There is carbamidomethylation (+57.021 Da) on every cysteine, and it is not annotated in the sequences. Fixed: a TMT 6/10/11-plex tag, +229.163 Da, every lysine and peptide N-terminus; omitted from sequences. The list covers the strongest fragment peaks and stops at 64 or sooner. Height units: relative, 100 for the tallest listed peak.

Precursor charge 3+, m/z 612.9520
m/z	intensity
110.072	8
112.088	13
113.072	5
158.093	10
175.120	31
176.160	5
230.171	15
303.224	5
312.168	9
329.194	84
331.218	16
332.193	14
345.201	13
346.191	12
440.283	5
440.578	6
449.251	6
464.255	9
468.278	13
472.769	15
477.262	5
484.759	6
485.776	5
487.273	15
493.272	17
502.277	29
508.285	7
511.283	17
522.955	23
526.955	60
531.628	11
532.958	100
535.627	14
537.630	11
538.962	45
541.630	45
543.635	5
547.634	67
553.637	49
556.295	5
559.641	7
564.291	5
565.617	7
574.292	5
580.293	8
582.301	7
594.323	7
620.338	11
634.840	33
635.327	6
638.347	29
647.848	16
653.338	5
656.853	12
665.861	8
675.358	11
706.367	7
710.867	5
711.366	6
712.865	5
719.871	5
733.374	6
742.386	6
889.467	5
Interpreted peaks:
- 110.072: immonium H
- 112.088: immonium R-NH3
- 158.093: y1-NH3
- 175.120: y1
- 230.171: tag ion
- 303.224: a1
- 312.168: y3-NH3
- 329.194: y3
- 331.218: b1
- 440.283: a2
- 468.278: b2
- 502.277: y10-H3PO4++
- 580.293: precursor-H3PO4+++
- 582.301: y6-H3PO4
- 638.347: b4-H3PO4
- 653.338: y7-H3PO4
Top hit: THTS[Phospho]PPRAPSS[Phospho]PGR [weak, 55%] or THT[Phospho]SPPRAPSS[Phospho]PGR [very weak, 30%] or THTS[Phospho]PPRAPS[Phospho]SPGR [very weak, 5%]
From protein: Hepatic and glial cell adhesion molecule (Hepacam, Q640R3); Protein positions: 376-389; Neutral mass: 1835.834 Da

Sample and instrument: Species of origin: Mus musculus. Enzyme used for proteolysis: trypsin. Ions fragmented via HCD.